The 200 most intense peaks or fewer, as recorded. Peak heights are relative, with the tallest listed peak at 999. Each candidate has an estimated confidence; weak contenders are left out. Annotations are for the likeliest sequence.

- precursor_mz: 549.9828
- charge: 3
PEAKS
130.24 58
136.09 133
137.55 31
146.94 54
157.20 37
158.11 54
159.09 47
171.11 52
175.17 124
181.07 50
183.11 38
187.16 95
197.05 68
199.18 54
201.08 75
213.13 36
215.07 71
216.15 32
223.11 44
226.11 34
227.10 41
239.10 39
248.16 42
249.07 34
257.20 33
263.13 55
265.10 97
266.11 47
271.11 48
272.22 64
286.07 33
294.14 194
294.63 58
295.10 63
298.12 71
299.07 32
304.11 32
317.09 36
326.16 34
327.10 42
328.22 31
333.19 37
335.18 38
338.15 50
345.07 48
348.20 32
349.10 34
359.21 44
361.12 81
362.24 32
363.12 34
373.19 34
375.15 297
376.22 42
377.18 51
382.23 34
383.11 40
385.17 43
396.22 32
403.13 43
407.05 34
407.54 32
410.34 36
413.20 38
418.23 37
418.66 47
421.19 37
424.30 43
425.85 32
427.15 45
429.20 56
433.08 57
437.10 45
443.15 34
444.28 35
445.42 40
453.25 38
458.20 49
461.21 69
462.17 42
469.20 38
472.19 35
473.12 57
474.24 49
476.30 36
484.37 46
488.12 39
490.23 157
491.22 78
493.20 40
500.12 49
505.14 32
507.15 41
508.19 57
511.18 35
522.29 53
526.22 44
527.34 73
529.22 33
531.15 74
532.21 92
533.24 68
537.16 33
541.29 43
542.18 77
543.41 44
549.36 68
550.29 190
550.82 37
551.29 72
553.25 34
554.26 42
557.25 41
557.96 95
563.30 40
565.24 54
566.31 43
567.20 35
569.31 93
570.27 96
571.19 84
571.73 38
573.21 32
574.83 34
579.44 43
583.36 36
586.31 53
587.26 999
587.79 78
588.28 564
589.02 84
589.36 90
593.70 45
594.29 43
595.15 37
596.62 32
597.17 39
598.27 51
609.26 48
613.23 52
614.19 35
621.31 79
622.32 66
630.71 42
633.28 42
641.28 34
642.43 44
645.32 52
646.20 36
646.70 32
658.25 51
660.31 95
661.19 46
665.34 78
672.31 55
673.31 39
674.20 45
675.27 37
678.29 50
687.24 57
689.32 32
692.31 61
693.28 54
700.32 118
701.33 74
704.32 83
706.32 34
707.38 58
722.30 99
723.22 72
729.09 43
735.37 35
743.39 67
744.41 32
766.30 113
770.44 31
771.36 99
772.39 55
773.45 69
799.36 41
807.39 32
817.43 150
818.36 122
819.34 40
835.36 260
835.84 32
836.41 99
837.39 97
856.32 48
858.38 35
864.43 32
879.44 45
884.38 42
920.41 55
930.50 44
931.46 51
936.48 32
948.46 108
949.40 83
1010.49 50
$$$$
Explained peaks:
y1 175.17
y3 375.15
y4 490.23
y5 587.26
y5^2 294.14
y6 700.32
b2 265.10
b4 508.19
b5 621.31
b6 722.30
b7 835.36
b8 948.46
y5-H2O 569.31
y5-NH3 570.27
b6-H2O 704.32
imm. Y 136.09
y3+i 376.22
b8+i 949.40
First choice: YTDKLTILIPDSLR
Confidence in the match: confident, 99%
Other contenders: none found
Molecular formula: C75H126N18O23; Error: +1.4 ppm; Cleavages seen: 10 of 13; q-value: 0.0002; Stretches of unproven order: Y1-T2, D3-K4, S12-L13

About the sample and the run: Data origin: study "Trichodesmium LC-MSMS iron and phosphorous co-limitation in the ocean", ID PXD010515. Sampled organism(s): Trichodesmium erythraeum IMS101. Experimental condition: strain: IMS101. Proteins were proteolysed with trypsin. These spectra were measured on Orbitrap Fusion. Fragment masses are of low resolution, good to about 0.5 m/z.